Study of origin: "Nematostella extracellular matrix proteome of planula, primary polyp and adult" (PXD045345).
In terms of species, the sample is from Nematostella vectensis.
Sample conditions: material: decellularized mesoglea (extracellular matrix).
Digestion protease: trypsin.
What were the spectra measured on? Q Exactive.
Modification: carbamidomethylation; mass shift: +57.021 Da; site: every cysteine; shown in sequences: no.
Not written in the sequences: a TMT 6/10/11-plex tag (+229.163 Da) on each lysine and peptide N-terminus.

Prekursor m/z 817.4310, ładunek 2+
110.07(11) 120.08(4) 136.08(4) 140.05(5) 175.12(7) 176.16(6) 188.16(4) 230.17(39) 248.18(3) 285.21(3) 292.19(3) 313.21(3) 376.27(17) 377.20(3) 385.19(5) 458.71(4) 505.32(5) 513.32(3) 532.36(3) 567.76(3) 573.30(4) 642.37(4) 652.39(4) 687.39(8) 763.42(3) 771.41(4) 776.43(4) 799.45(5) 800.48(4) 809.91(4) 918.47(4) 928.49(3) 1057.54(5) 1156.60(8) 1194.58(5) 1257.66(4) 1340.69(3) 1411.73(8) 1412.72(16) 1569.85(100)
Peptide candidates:
1) M[Oxidation]TVEEFFEK, probability 99%
Molecular formula: C69[13C]8H118N12[15N]2O22S | Theoretical neutral mass: 1632.8475 Da | Precursor mass error: -0.0 ppm | Share of listed intensity explained: 35% | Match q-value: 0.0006 | Protein match: Amine oxidase (NEMVEDRAFT_v1g229539, A7S6X6) | Observed mass: 1632.847 Da
Peaks accounted for: whole tag (230.17), y1 (376.27), y7 (1156.60), y6 (1057.54), y4 (799.45), y2 (505.32), b8-CH4SO (1194.58), F immonium (120.08), y8 (1257.66), b5-CH4SO (771.41), y3 (652.39), b4-CH4SO (642.37), b6-CH4SO (918.47), y5 (928.49), b3-CH4SO (513.32), b1 (377.20)